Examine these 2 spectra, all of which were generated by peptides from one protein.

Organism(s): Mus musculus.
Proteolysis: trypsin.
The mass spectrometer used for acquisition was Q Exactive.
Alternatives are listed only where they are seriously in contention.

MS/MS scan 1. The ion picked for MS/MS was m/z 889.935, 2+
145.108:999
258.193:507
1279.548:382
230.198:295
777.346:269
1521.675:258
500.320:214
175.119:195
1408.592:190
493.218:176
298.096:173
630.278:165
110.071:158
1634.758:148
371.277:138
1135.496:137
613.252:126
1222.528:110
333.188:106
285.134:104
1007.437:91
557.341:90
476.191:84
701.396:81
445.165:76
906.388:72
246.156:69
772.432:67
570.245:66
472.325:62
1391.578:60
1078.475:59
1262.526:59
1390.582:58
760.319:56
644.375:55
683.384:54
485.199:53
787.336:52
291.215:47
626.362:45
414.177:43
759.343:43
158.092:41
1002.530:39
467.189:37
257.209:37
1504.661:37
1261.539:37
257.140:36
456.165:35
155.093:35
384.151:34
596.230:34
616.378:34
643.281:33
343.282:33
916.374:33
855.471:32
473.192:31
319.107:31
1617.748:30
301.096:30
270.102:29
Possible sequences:
1. (+144.10)-ILEGSGATEFHC(+57.02)SAR (confidence 99%)
Fragment matches:
110.071	Imm-H
145.108	whole tag
158.092	y1-NH3
175.119	y1
230.198	a1
246.156	y2
257.140	internal-FH-CO
258.193	b1
270.102	internal-HC(+57.02)-CO
285.134	internal-FH
298.096	internal-HC(+57.02)
301.096	internal-C(+57.02)SA-H2O
319.107	internal-C(+57.02)SA
333.188	y3
343.282	a2
371.277	b2
414.177	internal-EFH
445.165	internal-FHC(+57.02)
456.165	internal-HC(+57.02)SA
472.325	a3
476.191	y4-NH3
493.218	y4
500.320	b3
557.341	b4
613.252	y5-NH3
616.378	a5
626.362	b5-H2O
630.278	y5
644.375	b5
683.384	b6-H2O
701.396	b6
759.343	y6-H2O
760.319	y6-NH3
772.432	b7
777.346	y6
855.471	b8-H2O
906.388	y7
1002.530	b9
1007.437	y8
1078.475	y9
1135.496	y10
1222.528	y11
1261.539	y12-H2O
1262.526	y12-NH3
1279.548	y12
1390.582	y13-H2O
1391.578	y13-H2O M+1
1408.592	y13
1504.661	y14-NH3
1521.675	y14

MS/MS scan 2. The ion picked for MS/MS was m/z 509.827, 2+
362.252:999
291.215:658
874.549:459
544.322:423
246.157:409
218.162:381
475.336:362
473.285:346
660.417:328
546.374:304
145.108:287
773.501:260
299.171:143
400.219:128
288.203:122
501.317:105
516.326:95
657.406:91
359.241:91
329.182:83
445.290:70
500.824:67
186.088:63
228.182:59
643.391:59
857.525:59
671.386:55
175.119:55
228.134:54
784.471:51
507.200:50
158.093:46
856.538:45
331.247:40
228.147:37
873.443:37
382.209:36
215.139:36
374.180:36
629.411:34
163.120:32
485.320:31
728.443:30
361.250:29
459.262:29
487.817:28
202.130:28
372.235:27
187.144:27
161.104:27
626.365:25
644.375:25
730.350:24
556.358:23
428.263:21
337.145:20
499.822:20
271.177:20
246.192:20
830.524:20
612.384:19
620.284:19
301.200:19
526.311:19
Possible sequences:
1. (+144.10)-TLNAIAK(+144.10) (confidence 99%)
Fragment matches:
145.108	whole tag
158.093	internal-NA-CO
186.088	internal-NA
218.162	a1
228.134	internal-LN
246.157	b1
291.215	y1
299.171	internal-LNA
331.247	a2
359.241	b2
362.252	y2
445.290	a3
473.285	b3
475.336	y3
500.824	parent-H2O^2+
501.317	parent-NH3^2+
516.326	a4
526.311	b4-H2O
544.322	b4
546.374	y4
629.411	a5
643.391	y5-NH3
657.406	b5
660.417	y5
728.443	b6
773.501	y6

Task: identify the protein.
Copper homeostasis protein cutC homolog (Cutc, Q9D8X1).

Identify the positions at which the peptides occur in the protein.
ILEGSGATEFHCSAR (211-225), TLNAIAK (262-268).

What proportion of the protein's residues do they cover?
22 of its 272 residues (8%).